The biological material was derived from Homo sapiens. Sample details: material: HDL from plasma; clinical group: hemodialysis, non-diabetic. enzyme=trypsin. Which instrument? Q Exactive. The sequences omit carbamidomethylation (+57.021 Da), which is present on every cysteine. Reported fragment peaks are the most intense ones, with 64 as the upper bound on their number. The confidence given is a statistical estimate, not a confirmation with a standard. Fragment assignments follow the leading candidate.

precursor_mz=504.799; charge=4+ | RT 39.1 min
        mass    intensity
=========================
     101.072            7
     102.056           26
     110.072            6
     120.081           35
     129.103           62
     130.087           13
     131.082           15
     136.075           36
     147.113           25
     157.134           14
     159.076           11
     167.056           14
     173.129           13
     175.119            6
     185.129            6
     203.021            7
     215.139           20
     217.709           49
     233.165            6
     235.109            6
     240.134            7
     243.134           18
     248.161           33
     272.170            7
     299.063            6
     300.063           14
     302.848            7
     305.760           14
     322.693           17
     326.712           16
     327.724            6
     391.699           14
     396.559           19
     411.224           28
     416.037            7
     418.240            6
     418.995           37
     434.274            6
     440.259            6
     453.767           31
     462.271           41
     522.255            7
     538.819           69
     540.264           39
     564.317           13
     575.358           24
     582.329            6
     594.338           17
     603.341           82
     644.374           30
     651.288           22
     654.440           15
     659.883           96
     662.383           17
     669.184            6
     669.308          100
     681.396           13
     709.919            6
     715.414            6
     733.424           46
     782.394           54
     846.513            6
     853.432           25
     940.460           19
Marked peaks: [(175.119, "y1 +R"), (272.170, "y2 +P"), (654.440, "y5 +LLR"), (327.724, "y5++"), (453.767, "y7++ +HD"), (302.848, "y7+++"), (538.819, "y9++ +AV"), (603.341, "y10++ +E"), (659.883, "y11++ +L"), (440.259, "y11+++"), (594.338, "y10-H2O++"), (240.134, "b2-NH3"), (681.396, "b6-NH3"), (101.072, "a1"), (102.056, "E immonium"), (110.072, "H immonium")]
Putative peptide: QKLQTVLEAVHDLLRPR (probable, 90%)
Modifications: none; Monoisotopic mass: 2015.1640 Da; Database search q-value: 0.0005; From protein: Beta-parvin (PARVB, Q9HBI1); Species: Homo sapiens; Observed mass: 2015.167 Da; Order not shown by the fragments: Q1-V6, A9-V10, H11-D12, L13-R15